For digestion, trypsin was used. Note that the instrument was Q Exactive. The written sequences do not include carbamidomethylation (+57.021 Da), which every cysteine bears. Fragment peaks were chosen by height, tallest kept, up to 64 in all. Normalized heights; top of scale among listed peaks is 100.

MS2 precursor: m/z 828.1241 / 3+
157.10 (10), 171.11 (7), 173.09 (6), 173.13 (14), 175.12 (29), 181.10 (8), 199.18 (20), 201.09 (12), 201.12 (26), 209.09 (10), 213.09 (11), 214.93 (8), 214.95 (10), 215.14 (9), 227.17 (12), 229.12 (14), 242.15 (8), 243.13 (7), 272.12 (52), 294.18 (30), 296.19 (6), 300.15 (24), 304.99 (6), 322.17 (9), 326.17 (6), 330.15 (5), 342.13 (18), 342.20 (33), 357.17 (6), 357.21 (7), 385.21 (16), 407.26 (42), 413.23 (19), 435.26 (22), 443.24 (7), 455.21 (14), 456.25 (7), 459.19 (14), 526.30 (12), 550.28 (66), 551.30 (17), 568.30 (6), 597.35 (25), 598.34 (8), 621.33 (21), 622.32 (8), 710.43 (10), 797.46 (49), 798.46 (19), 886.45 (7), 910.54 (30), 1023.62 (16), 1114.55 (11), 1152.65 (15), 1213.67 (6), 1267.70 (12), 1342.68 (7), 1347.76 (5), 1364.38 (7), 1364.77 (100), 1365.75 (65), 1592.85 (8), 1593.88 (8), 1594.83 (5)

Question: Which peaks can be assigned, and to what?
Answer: internal-GV at 157.10, internal-LG at 171.11, internal-LS-CO at 173.13, y1 at 175.12, a2 at 181.10, internal-LL-CO at 199.18, internal-LS at 201.12, b2 at 209.09, internal-PD at 213.09, internal-LT at 215.14, internal-LL at 227.17, internal-LD at 229.12, internal-ALG at 242.15, internal-EL at 243.13, internal-GVD at 272.12, a3 at 294.18, internal-LDA at 300.15, b3 at 322.17, internal-DLP at 326.17, internal-PDE at 342.13, internal-LLD at 342.20, internal-LGVD at 385.21, a4 at 407.26, y3 at 413.23, b4 at 435.26, internal-ELLS at 443.24, internal-LPDE at 455.21, y4 at 526.30, b5 at 550.28, y5 at 597.35, b6 at 621.33, y6 at 710.43, y7 at 797.46, y8 at 910.54, y9 at 1023.62, y10 at 1152.65, y11 at 1267.70, y12 at 1364.77, y14 at 1592.85

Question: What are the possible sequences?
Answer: [-17.0265]-QPLLDALGVDLPDELLSLALTHR
Estimated probability: 99%
Other possibilities: none close

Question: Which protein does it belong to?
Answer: Ribonuclease 3 (rnc, P9WH03), residues 6 to 28.

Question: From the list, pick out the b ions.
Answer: b2, b3, b4, b5 and b6.

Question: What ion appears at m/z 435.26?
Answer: The annotation at m/z 435.26 is b4, which stands for the first 4 residues (QPLL), charge 1+.